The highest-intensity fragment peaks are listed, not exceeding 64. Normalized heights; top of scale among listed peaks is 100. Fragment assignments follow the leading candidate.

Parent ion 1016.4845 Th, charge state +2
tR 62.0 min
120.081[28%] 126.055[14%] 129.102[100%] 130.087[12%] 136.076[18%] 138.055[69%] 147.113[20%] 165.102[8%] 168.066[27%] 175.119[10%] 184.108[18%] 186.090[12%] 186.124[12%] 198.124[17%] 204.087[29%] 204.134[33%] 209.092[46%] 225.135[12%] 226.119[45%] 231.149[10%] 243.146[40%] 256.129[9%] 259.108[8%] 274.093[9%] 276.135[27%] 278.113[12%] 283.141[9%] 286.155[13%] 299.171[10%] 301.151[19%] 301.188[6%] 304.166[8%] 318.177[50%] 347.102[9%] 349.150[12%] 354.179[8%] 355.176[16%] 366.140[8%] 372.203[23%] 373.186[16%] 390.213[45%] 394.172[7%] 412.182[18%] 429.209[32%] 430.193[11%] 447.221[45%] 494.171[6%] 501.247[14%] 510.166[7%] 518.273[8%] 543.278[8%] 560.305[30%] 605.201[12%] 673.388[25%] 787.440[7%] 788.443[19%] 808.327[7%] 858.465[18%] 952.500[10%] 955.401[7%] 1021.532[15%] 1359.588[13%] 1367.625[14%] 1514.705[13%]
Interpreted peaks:
m/z 147.113: y1
m/z 204.134: y2
m/z 318.177: y3
m/z 447.221: y4
m/z 560.305: y5
m/z 673.388: y6
m/z 858.465: y8
m/z 1021.532: y9
m/z 1367.625: y12
m/z 1514.705: y13
m/z 243.146: b2
m/z 390.213: b3
m/z 518.273: b4
m/z 1359.588: b11
m/z 129.102: y1-H2O
m/z 130.087: y1-NH3
m/z 186.124: y2-H2O
m/z 301.151: y3-NH3
m/z 429.209: y4-H2O
m/z 430.193: y4-NH3
m/z 543.278: y5-NH3
m/z 225.135: b2-H2O
m/z 226.119: b2-NH3
m/z 372.203: b3-H2O
m/z 373.186: b3-NH3
m/z 501.247: b4-NH3
m/z 276.135: FQ internal
m/z 299.171: GQL internal
m/z 347.102: GC(+57.02)E internal
m/z 349.150: YGQ internal
m/z 494.171: FGC(+57.02)E internal
m/z 510.166: GC(+57.02)EY internal
m/z 120.081: immonium F
m/z 136.076: immonium Y
Proposed peptide: NKFQFGC(+57.02)EYGQLIENGK (0.99)
Share of listed intensity explained: 64%; Bonds covered: 12 of 16; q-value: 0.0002; Protein match: TldD/PmbA family protein (TDE_2406, Q73JL2); Residues: 404-420; Neutral mass: 2030.954 Da; Residues whose order the peaks leave open: N1-K2, G6-E8, G10-Q11

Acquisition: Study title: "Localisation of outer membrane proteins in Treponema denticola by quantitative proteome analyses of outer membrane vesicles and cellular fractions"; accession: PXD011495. In terms of species, the sample is from Treponema denticola ATCC 35405. Sample conditions: strain: ATCC 35405. Digestion: trypsin. The data come from Q Exactive.